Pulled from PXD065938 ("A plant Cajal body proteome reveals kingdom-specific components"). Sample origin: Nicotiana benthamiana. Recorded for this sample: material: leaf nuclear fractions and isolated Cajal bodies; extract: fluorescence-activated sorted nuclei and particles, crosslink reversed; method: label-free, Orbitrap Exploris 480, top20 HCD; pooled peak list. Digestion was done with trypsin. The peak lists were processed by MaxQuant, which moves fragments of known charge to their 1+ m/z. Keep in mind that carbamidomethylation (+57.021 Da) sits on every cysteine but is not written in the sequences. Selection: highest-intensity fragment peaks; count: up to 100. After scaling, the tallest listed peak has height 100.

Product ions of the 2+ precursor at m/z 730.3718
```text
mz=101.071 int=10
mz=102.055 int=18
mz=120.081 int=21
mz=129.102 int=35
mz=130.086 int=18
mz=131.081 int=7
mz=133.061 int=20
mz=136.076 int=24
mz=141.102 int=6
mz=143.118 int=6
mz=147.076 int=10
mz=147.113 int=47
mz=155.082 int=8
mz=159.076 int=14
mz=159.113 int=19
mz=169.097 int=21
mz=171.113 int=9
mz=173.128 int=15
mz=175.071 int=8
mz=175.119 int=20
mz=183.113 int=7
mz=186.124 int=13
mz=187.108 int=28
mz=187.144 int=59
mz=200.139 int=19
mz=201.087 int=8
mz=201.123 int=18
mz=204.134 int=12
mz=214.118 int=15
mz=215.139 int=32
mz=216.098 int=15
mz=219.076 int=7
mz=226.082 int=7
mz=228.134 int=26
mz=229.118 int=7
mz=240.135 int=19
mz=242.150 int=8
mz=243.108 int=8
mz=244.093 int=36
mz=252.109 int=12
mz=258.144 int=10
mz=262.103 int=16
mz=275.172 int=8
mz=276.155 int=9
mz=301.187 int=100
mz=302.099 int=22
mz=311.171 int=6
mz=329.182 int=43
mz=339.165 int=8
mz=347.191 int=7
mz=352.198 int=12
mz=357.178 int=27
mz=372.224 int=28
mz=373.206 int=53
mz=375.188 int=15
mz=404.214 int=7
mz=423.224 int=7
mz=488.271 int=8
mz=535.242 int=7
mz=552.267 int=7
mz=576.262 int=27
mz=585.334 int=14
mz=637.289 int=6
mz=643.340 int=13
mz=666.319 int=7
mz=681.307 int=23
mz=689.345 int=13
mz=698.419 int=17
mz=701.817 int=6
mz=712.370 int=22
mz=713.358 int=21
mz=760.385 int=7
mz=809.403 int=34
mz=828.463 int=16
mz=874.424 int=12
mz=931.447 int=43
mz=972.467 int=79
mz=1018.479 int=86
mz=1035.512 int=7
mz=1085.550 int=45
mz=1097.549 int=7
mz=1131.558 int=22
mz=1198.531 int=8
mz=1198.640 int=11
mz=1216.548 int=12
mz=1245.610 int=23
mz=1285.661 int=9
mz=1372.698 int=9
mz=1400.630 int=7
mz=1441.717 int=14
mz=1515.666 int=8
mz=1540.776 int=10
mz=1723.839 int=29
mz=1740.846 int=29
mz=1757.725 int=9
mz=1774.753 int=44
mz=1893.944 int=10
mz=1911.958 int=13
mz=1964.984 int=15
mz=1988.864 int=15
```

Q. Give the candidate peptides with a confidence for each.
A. TLNLSGNAIGDEGAK
Posterior probability: 0.98

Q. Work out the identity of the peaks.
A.
immonium E: 102.06
y1-H2O: 129.10
y1-NH3: 130.09
y1: 147.11
a2: 187.14
y2-H2O: 200.14
y2-NH3: 201.12
b2: 215.14
internal AIG: 242.15
internal GNA: 243.11
y3-NH3: 258.14
y3: 275.17
a3: 301.19
internal GDE: 302.10
b3-H2O: 311.17
b3: 329.18
internal AIGD: 357.18
y4: 404.21
y6: 576.26
y7: 689.35
y8: 760.39
y9: 874.42
y10: 931.45
y11: 1018.48
y12: 1131.56
y13: 1245.61

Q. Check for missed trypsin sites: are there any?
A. Count: 0.